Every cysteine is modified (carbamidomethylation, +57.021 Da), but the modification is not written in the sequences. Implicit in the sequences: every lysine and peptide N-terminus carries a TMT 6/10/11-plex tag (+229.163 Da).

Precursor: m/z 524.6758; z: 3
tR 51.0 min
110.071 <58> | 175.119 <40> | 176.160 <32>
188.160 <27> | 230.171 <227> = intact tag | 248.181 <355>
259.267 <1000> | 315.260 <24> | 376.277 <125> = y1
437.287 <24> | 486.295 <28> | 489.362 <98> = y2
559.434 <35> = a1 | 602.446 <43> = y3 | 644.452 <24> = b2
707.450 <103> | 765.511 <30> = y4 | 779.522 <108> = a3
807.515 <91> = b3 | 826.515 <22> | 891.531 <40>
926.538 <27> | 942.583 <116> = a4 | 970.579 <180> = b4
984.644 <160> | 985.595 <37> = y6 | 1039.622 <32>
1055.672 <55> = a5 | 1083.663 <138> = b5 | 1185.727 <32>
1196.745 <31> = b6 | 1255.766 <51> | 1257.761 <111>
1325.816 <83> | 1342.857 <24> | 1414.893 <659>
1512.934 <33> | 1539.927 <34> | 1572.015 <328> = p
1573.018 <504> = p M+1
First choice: KGYYIIK
Estimated probability: 99%
PTMs: only the fixed ones; Monoisotopic mass: 1571.0055 Da; Precursor error: +0.0 ppm; Intensity explained: 42%; Cleavages seen: 6 of 6; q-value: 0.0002; Source protein: Uncharacterized protein YbxB (ybxB, P37872); Position in protein: 191-197; Protein's organism: Bacillus subtilis; Residues whose order the peaks leave open: none

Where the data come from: The sample was prepared from Bacillus subtilis PY79. The study asks how metabolic differentiation during sporulation, which depends on the mdfA (yjbA) gene, affects the proteome of mature Bacillus subtilis spores. Wild-type and mdfA deletion spores were labelled with two TMT10plex tags (129C and 130N), combined, and split into eight high-pH reversed-phase fractions. The sample: strain: PY79; material: mature spores; extract: high pH reversed-phase peptide fraction; fraction: 8. Digest: trypsin. Tandem mass spectra were obtained on Orbitrap Fusion.